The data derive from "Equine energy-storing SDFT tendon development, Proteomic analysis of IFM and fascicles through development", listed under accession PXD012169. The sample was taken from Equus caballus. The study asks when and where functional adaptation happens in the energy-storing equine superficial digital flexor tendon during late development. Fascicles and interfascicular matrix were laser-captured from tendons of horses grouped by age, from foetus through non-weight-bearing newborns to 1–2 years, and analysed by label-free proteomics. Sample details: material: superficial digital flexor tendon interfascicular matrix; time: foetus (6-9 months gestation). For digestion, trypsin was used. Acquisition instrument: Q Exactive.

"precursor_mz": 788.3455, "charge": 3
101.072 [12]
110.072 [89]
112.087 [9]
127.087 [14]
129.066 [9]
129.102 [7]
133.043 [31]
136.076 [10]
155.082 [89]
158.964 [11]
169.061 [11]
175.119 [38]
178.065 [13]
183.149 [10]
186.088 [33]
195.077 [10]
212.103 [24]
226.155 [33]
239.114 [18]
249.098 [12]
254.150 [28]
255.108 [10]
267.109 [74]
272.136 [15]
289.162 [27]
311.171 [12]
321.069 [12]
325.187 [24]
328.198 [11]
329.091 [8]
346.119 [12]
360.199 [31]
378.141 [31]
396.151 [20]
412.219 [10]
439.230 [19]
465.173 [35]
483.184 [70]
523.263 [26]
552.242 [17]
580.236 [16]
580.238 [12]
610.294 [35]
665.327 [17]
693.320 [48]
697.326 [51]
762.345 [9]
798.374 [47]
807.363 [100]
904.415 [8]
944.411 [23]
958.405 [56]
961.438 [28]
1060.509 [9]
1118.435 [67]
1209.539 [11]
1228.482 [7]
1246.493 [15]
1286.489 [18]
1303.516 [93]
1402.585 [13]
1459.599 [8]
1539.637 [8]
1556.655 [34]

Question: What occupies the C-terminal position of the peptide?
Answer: Arginine (R).

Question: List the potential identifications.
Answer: HEESPINPGVGQC(cam)C(cam)TSSYANR (prob. 0.99)

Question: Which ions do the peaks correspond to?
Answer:
175.12 → y1
289.16 → y2
360.20 → y3
523.26 → y4
610.29 → y5
697.33 → y6
798.37 → y7
958.41 → y8
1118.44 → y9
1246.49 → y10
1303.52 → y11
1402.59 → y12
1459.60 → y13
1556.66 → y14
267.11 → b2
396.15 → b3
483.18 → b4
580.24 → b5
693.32 → b6
807.36 → b7
904.42 → b8
961.44 → b9
1060.51 → b10
272.14 → y2-NH3
1228.48 → y10-H2O
1286.49 → y11-NH3
1539.64 → y14-NH3
249.10 → b2-H2O
378.14 → b3-H2O
465.17 → b4-H2O
944.41 → b9-NH3
239.11 → a2
552.24 → a5
665.33 → a6
127.09 → int(PG-CO)
155.08 → int(PG)
186.09 → int(GQ)
212.10 → int(NP)
254.15 → int(PGV)
311.17 → int(PGVG)
321.07 → int(C(cam)C(cam))
325.19 → int(PIN)
346.12 → int(GQC(cam))
412.22 → int(SPIN)
439.23 → int(PGVGQ)
101.07 → immonium Q
110.07 → immonium H
112.09 → immonium R-NH3
133.04 → immonium C(cam)
136.08 → immonium Y

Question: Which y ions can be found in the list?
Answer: y1, y2, y3, y4, y5, y6, y7, y8, y9, y10, y11, y12, y13 and y14.